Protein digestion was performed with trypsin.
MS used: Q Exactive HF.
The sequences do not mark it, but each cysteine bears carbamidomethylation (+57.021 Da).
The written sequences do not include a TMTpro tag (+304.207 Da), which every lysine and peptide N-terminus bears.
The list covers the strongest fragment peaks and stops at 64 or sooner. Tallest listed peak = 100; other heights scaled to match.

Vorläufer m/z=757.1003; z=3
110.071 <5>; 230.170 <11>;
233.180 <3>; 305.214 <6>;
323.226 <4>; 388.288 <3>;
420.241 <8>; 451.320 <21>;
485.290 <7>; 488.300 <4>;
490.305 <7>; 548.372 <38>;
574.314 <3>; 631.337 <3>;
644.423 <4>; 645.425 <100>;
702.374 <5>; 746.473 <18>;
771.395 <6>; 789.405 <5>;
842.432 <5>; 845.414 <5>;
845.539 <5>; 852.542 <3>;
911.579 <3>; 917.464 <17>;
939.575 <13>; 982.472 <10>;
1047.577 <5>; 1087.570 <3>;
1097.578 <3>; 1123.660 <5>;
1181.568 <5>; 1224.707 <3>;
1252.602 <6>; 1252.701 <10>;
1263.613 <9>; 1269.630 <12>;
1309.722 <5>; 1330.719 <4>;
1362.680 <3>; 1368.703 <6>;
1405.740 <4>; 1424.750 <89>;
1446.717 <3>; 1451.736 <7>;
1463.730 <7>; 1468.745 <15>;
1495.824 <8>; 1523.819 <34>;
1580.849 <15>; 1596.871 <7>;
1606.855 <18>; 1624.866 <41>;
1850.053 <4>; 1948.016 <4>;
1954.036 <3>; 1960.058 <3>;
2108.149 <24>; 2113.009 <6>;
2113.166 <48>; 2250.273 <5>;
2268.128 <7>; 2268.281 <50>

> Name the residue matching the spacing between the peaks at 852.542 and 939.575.
The gap equals 87.033 and corresponds to serine (S), which has a residue mass of 87.032.

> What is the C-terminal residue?
Lysine, symbol K.

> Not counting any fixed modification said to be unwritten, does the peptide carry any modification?
No, nothing to report.

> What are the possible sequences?
- DKSPSEGDVTPPK (firm, 99%)

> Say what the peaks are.
y1 +K	451.320
y2 +P	548.372
y3 +P	645.425
y4 +T	746.473
y5 +V	845.539
y10	1330.719
y12 +KS	1850.053
b1 +D	420.241
b2 +K	852.542
b3 +S	939.575
b5 +PS	1123.660
b6 +E	1252.701
b7 +G	1309.722
b8 +D	1424.750
b9 +V	1523.819
b10 +T	1624.866
b10-H2O	1606.855
a3	911.579
a6	1224.707
a9	1495.824
a10	1596.871
whole tag	305.214